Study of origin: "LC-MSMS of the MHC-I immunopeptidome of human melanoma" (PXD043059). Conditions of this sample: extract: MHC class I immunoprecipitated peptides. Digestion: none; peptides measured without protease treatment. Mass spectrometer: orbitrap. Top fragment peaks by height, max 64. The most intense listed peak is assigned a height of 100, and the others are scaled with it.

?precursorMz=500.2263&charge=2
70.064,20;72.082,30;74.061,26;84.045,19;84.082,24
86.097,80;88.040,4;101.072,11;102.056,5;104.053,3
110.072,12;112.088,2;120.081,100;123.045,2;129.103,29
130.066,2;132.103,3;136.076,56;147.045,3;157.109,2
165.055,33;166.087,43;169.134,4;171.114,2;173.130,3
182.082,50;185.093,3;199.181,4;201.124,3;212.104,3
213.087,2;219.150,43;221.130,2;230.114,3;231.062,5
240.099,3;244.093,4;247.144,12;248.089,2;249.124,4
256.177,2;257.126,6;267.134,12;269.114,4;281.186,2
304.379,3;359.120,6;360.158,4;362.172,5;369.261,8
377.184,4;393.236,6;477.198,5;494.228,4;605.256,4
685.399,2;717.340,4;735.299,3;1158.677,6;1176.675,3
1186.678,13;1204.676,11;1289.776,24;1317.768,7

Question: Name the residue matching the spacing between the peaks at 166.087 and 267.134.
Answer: Taking the difference yields 101.047, in agreement with threonine (T), residue mass 101.048.

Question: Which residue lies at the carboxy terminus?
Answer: Phenylalanine, i.e. F.

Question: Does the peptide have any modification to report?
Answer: None.

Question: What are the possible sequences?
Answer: {"FVDDQQTF": "firm"}

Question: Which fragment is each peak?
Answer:
imm(V)	72.082
imm(T)	74.061
imm(Q-17)	84.045
imm(D)	88.040
imm(Q)	101.072
imm(F)	120.081
y1	166.087
a2	219.150
b2	247.144
y2-18	249.124
y2	267.134
internal DDQ	359.120
b3	362.172
y3-18	377.184
b4	477.198
b5	605.256
y6-18	735.299

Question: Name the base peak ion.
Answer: It is imm(F) at m/z 120.081: the immonium ion of phenylalanine.

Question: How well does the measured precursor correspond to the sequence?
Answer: Theoretical m/z = 500.2245, thus error = +3.5 ppm.

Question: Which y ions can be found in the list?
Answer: y1 and y2.